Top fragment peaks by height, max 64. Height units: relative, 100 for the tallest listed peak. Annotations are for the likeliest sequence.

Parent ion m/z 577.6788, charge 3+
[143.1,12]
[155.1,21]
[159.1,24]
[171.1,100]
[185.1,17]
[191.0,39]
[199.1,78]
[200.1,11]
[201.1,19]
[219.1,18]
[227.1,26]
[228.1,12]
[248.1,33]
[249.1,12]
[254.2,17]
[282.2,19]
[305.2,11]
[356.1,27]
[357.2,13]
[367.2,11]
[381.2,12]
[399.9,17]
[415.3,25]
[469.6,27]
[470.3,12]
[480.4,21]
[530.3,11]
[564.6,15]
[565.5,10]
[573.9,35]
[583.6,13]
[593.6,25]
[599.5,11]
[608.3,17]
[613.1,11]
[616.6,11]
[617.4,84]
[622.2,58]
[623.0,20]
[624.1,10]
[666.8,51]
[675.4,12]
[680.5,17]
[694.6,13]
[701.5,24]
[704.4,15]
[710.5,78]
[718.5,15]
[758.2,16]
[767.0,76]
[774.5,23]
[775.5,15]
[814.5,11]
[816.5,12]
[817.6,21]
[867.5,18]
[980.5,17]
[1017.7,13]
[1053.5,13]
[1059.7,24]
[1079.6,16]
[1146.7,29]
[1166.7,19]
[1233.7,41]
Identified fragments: a2 171.1, y12++ 617.4, y14++ 710.5, b2 199.1, y15++ 767.0, y13++ 666.8, y12 1233.7, y11++ 573.9, y11 1146.7, y10 1059.7, y4 480.4, y1 155.1, y7 817.6, y2 254.2, y6 680.5, y15-H2O++ 758.2, b4-H2O 381.2, a5 470.3, y16++ 816.5, y10++ 530.3, y3 367.2
Peptide: VVLSVSSGGQHTVLLVK(+8.01)
Match confidence: 0.99
Next best: n/a
Chemical formula: C71[13C]6H135N19[15N]2O23; Precursor error: -2.1 ppm; Share of listed intensity explained: 49%; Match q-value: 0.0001; From protein: Regulator of chromosome condensation (RCC1, P18754); Protein positions: 400-416; Observed mass: 1730.015 Da

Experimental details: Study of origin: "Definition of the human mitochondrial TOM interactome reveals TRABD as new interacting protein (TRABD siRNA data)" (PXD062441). Biological source: Homo sapiens. The proteins had been digested by trypsin. Acquired on Orbitrap Ascend with HCD. Fragment tolerance: 0.5 m/z.